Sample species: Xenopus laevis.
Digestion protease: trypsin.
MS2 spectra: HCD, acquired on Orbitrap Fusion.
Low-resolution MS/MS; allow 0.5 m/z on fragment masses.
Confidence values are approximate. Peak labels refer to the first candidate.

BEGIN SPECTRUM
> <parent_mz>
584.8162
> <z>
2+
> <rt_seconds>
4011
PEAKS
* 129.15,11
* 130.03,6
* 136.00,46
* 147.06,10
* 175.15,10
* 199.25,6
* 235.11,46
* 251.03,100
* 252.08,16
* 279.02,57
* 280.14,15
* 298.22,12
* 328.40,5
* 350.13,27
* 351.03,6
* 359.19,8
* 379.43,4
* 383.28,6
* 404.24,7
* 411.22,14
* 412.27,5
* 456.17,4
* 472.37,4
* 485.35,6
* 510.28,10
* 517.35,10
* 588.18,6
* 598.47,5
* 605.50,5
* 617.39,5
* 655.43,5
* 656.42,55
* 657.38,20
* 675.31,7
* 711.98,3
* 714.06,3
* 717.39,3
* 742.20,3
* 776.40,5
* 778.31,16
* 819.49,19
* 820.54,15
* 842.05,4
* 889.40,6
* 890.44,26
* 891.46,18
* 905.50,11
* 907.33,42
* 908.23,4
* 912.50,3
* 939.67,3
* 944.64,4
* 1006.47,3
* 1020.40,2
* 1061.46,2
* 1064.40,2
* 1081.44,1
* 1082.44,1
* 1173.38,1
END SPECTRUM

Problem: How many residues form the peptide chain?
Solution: Length: 10 residues.

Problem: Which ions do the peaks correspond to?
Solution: 147.06 -> y1 +K, 359.19 -> y3 +LV, 472.37 -> y4 +L, 656.42 -> y6 +PS, 819.49 -> y7 +Y, 890.44 -> y8 +A, 279.02 -> b2 +DY, 350.13 -> b3 +A, 129.15 -> y1-H2O, 905.50 -> b8-H2O, 251.03 -> a2, 136.00 -> imm Y, 351.03 -> b3 M+1, 657.38 -> y6 M+1, 891.46 -> y8 M+1

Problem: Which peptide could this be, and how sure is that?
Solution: DYAYPSLLVK
How sure: 0.99

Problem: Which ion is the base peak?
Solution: It is a2 at m/z 251.03: the first 2 residues (DY), charge 1+, minus CO.

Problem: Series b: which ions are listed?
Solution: b2 and b3.

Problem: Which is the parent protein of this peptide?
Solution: Kinesin-like protein KIF11-B (kif11-b, P28025), residues 942 to 951; number of other genes with the same peptide: 2.